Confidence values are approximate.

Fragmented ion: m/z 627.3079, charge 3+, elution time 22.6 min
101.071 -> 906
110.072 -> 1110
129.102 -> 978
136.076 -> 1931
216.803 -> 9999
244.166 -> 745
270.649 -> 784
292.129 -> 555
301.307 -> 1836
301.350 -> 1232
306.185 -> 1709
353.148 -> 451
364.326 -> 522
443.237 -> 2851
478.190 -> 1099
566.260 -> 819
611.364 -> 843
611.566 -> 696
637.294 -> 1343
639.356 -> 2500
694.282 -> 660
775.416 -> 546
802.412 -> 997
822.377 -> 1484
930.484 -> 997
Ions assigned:
- 566.260: y5
- 637.294: y6 +A
- 822.377: y8 +GQ
- 443.237: b4
- 270.649: b5^2+ +P
- 639.356: b6 +V
- 802.412: b7 +Y
- 930.484: b8 +Q
- 129.102: y1-18
- 611.364: a6
- 101.071: imm(Q)
- 136.076: imm(Y)
Hits:
- RASQPVYQQGQACTNTK (prob. 99%)
Modifications: none; Chemical formula: C77H126N26O27S; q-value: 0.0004; Species: Mus musculus; Order not fixed by the main ion series: R1-Q4, G10-Q11, C13-K17

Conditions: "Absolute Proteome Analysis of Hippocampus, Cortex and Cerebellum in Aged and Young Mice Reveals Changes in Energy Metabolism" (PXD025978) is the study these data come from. Source organism: Mus musculus. Experimental condition: strain: C57BL/10J; extract: SDS lysate, MED FASP LysC and trypsin digest. Digestion enzyme: trypsin. Mass spectrometer Q Exactive HF, fragmentation HCD.